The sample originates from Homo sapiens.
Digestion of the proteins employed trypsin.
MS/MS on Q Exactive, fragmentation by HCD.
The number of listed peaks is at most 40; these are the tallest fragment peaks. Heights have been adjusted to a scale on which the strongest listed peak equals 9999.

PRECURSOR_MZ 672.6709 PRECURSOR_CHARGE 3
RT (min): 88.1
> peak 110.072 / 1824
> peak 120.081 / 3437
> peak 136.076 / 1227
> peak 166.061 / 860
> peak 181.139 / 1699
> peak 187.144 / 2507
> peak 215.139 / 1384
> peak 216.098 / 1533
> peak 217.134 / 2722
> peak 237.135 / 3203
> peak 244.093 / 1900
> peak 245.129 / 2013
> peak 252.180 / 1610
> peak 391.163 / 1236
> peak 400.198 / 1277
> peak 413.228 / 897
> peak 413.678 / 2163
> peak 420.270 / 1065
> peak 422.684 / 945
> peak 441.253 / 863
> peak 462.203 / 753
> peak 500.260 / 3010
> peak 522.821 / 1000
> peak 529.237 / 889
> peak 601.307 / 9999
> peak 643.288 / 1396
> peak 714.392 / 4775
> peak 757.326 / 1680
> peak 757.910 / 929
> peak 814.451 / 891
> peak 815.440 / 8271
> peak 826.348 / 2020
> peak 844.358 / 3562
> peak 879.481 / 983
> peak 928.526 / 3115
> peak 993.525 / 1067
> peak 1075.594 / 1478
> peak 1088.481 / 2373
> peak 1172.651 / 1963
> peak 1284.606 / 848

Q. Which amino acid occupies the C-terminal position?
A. Arginine (R).

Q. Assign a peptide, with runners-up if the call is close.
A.
1. VHYENNSPFLTITSMTR[Label:13C(6)] | 0.99

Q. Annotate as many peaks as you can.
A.
| m/z | ion |
|---|---|
| 110.072 | Imm-H |
| 120.081 | Imm-F |
| 136.076 | Imm-Y |
| 181.139 | y1 |
| 187.144 | internal-LT-CO |
| 215.139 | internal-LT |
| 216.098 | internal-EN-CO |
| 217.134 | internal-PF-CO |
| 237.135 | b2 |
| 244.093 | internal-EN |
| 245.129 | internal-PF |
| 400.198 | b3 |
| 413.228 | y3 |
| 413.678 | b7-H2O^2 |
| 422.684 | b7^2 |
| 462.203 | b8-H2O^2 |
| 500.260 | y4 |
| 529.237 | b4 |
| 601.307 | y5 |
| 643.288 | b5 |
| 714.392 | y6 |
| 757.326 | b6 |
| 815.440 | y7 |
| 826.348 | b7-H2O |
| 844.358 | b7 |
| 928.526 | y8 |
| 1075.594 | y9 |
| 1088.481 | b9 |
| 1172.651 | y10 |
| 1284.606 | b11-H2O |

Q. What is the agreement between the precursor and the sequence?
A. Theory gives m/z 672.6699; the error is then +1.5 ppm.

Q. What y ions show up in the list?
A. y1, y3, y4, y5, y6, y7, y8, y9 and y10.

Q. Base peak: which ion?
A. m/z 601.307: y5, the last 5 residues (TSMTR), charge 1+.